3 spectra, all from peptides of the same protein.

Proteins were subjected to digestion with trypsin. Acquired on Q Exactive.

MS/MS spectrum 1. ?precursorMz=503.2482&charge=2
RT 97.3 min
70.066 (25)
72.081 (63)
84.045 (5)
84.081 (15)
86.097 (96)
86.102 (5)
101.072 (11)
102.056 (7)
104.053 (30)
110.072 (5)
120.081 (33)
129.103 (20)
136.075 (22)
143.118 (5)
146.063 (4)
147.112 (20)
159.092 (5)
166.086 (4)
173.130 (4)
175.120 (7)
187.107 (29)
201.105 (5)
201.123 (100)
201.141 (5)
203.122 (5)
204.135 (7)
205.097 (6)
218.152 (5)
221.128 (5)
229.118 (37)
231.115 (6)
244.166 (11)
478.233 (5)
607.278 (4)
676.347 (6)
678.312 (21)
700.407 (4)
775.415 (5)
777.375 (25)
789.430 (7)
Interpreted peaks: 201.123 (a2+), 86.097 (immonium L/I), 72.081 (immonium V), 229.118 (b2+), 104.053 (immonium M), 777.375 (y7+), 678.312 (y6+), 129.103 (y1-H2O+), 147.112 (y1+), 84.081 (immonium K-NH3), 102.056 (immonium E), 218.152 (y2+), 84.045 (immonium E-H2O), 478.233 (y4+), 607.278 (y5+)
What it could be:
- DIVAEMEAK [firm]

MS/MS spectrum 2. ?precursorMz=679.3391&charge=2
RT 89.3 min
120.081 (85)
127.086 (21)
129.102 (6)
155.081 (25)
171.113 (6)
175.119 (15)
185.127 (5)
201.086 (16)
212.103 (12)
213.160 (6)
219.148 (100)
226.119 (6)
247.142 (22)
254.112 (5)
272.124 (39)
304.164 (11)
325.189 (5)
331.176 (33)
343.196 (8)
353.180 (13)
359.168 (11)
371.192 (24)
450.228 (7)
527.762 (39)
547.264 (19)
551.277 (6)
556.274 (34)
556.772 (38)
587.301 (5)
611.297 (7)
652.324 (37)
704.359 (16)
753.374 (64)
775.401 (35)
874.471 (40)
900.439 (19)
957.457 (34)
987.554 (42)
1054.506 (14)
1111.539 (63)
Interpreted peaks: 219.148 (a2+), 120.081 (immonium F), 753.374 (y7+), 1111.539 (y11+), 527.762 (y10++), 556.772 (y11++ M+1), 652.324 (y6+), 556.274 (y11++), 957.457 (y9+), 155.081 (int. GP), 247.142 (b2+), 127.086 (int. GP-CO), 900.439 (y8+), 547.264 (y11-H2O++), 175.119 (y1+), 1054.506 (y10+), 212.103 (int. GPG), 359.168 (int. GPGF), 304.164 (b3+), 450.228 (y4+), 551.277 (y5+), 587.301 (b6-H2O+)
What it could be:
- FVGPGFTTTSTSR [firm]

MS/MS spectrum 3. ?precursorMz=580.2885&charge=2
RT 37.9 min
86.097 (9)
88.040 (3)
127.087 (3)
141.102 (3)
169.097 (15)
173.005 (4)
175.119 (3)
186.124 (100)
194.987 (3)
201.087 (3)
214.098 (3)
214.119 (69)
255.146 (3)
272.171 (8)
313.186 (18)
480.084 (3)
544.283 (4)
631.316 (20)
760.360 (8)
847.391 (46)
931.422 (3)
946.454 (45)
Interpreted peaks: 186.124 (a2+), 214.119 (b2+), 847.391 (y8+), 946.454 (y9+), 631.316 (y6+), 313.186 (b3+), 760.360 (y7+), 272.171 (y2+), 544.283 (y5+), 175.119 (y1+), 255.146 (y2-NH3+)
What it could be:
- NVVSESSANPR [firm]

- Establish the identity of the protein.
  Pyrophosphate--fructose 6-phosphate 1-phosphotransferase (PFK2, B8BZ41, Thalassiosira pseudonana).

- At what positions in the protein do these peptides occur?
  NVVSESSANPR (183-193), FVGPGFTTTSTSR (225-237), DIVAEMEAK (280-288).

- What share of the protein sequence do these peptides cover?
  33 of 407 amino acid residues (8%).